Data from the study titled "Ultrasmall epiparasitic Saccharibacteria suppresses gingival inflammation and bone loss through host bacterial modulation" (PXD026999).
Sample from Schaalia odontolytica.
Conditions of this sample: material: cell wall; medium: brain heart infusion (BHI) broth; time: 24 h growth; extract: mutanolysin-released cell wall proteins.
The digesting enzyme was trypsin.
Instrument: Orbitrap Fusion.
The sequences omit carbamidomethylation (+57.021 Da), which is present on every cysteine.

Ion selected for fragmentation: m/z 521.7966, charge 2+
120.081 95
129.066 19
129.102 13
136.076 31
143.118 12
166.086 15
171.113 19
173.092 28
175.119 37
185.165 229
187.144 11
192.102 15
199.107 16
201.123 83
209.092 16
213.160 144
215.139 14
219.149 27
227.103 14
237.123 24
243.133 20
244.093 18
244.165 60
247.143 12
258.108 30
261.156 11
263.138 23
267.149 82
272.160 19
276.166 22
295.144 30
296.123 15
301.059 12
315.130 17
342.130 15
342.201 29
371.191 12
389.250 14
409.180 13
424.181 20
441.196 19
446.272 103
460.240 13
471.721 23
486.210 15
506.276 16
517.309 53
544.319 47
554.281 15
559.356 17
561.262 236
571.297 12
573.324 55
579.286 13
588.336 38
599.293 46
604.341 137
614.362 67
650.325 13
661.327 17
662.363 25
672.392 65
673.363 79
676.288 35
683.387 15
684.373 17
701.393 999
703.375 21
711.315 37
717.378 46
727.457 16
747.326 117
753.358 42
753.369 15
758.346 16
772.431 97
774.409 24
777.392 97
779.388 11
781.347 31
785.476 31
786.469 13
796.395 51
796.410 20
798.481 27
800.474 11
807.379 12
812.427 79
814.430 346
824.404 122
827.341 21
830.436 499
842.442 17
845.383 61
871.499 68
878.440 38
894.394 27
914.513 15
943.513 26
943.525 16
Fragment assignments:
- 175.119: y1
- 276.166: y2
- 389.250: y3
- 446.272: y4
- 517.309: y5
- 604.341: y6
- 701.393: y7
- 830.436: y8
- 943.525: y9
- 213.160: b2
- 342.201: b3
- 683.387: y7-H2O
- 684.373: y7-NH3
- 812.427: y8-H2O
- 185.165: a2
- 129.066: int(AG)
- 143.118: int(GL-CO)
- 171.113: int(GL)
- 187.144: int(LT-CO)
- 199.107: int(EP-CO)
- 209.092: int(EP-H2O)
- 215.139: int(LT)
- 227.103: int(EP)
- 243.133: int(IE)
- 272.160: int(GLT)
Call: VIEPSAGLTR
Assignment confidence: 99%
Calculated mass: 1041.5819 Da
Share of listed intensity explained: 46%
Bonds covered: 9 of 9
Species: Schaalia odontolytica
Specificity: one end was not made by the enzyme